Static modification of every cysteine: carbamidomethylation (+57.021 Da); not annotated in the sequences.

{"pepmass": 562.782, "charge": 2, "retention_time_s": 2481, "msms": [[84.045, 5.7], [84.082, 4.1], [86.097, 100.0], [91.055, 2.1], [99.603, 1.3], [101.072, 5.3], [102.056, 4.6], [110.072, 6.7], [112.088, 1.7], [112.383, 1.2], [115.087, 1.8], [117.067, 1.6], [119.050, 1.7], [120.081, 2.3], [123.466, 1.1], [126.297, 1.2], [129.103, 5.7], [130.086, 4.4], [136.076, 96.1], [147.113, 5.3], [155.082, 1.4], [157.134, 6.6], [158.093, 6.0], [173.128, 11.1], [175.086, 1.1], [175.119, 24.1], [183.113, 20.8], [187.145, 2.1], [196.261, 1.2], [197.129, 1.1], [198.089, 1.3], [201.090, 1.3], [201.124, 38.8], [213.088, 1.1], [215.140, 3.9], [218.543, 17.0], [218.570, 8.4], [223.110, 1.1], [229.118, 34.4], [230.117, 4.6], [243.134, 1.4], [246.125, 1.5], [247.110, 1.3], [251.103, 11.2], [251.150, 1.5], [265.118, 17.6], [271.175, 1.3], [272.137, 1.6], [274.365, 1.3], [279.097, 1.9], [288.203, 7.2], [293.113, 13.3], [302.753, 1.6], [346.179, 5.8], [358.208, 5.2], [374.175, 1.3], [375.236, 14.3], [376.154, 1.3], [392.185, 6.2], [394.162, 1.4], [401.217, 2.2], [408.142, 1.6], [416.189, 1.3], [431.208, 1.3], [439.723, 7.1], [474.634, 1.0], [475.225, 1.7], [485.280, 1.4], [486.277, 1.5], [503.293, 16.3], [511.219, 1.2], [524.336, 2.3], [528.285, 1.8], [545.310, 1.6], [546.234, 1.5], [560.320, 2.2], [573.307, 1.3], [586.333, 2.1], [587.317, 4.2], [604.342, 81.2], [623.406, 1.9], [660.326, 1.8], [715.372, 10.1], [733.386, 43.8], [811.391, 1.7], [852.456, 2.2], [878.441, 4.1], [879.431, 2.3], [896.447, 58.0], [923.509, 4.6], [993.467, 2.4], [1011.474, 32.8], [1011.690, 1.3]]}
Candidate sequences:
  LDYETQSLR, near certain, 99%
PTMs: none
Chemical formula: C48H77N13O18
Theoretical neutral mass: 1123.5510 Da
Intensity explained: 79%
Bond coverage: 8 of 8
Protein: Laminin subunit beta-1 (LanB1, P11046)
Protein positions: 1257-1265
Taxon: Drosophila melanogaster
Precursor neutral mass: 1123.549 Da
Residues the ladder does not order: none
Annotated peaks: 86.10: imm. L/I, 136.08: imm. Y, 604.34: y5, 896.45: y7, 733.39: y6, 201.12: a2, 229.12: b2, 1011.47: y8, 175.12: y1, 265.12: internal YE-28, 503.29: y4, 375.24: y3, 293.11: internal YE, 251.10: internal DY-28, 715.37: y6-18, 288.20: y2, 439.72: y7-18^2+, 392.19: b3, 158.09: y1-17, 84.05: imm. E-18, 101.07: imm. Q, 358.21: y3-17, 102.06: imm. E, 587.32: y5-17, 878.44: y7-18, 993.47: y8-18, 586.33: y5-18, 279.10: internal DY, 112.09: imm. R-17, 408.14: internal DYE, 485.28: y4-18, 394.16: internal YET, 374.18: b3-18, 271.18: y2-17

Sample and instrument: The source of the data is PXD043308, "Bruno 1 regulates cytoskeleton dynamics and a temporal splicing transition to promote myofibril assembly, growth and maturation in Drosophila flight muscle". Taxon: Drosophila melanogaster. Sample conditions: material: flight muscle. The proteins were cleaved with trypsin. Fragmentation by HCD; spectra measured on Q Exactive HF.